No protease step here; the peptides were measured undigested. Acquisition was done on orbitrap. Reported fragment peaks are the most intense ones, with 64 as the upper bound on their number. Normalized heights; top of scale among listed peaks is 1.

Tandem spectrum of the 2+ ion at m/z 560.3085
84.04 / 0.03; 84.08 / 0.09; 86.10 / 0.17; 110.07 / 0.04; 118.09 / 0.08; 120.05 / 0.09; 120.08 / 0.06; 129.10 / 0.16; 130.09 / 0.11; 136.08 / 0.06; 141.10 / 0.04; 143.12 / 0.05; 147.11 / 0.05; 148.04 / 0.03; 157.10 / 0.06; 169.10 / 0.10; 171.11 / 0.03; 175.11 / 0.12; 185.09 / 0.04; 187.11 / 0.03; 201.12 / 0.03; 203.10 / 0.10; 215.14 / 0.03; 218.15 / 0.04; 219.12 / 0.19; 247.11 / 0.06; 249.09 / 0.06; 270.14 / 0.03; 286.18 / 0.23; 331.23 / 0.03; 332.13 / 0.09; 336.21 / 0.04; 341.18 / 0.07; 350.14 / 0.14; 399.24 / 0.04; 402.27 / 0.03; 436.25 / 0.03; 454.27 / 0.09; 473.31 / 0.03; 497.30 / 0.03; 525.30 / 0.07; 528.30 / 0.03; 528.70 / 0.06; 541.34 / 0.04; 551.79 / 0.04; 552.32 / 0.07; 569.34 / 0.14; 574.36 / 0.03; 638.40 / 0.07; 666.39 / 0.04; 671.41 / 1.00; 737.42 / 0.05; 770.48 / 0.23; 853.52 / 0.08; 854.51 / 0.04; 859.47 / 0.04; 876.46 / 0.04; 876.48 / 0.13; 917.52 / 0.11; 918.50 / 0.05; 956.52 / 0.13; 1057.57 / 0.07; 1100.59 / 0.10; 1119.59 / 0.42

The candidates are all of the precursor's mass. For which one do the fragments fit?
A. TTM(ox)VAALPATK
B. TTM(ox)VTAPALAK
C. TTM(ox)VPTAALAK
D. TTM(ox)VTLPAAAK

Answer: C (TTM(ox)VPTAALAK).

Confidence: 99%
Annotation:
m/z 671.41: y7
m/z 770.48: y8
m/z 219.12: M(ox)V-CO internal
m/z 86.10: imm L/I
m/z 129.10: y1-H2O
m/z 350.14: b3
m/z 175.11: a2
m/z 917.52: y9
m/z 130.09: y1-NH3
m/z 203.10: b2
m/z 332.13: b3-H2O
m/z 454.27: PTAAL internal
m/z 84.08: imm K-NH3
m/z 853.52: y9-CH4SO
m/z 341.18: PTAA internal
m/z 525.30: PTAALA internal
m/z 249.09: TM(ox) internal
m/z 247.11: M(ox)V internal
m/z 147.11: y1
m/z 551.79: precursor-NH3++
m/z 218.15: y2
m/z 336.21: y7++
m/z 185.09: b2-H2O
m/z 574.36: y6
m/z 201.12: y2-NH3
m/z 270.14: PTA internal
m/z 402.27: y4
m/z 473.31: y5
m/z 331.23: y3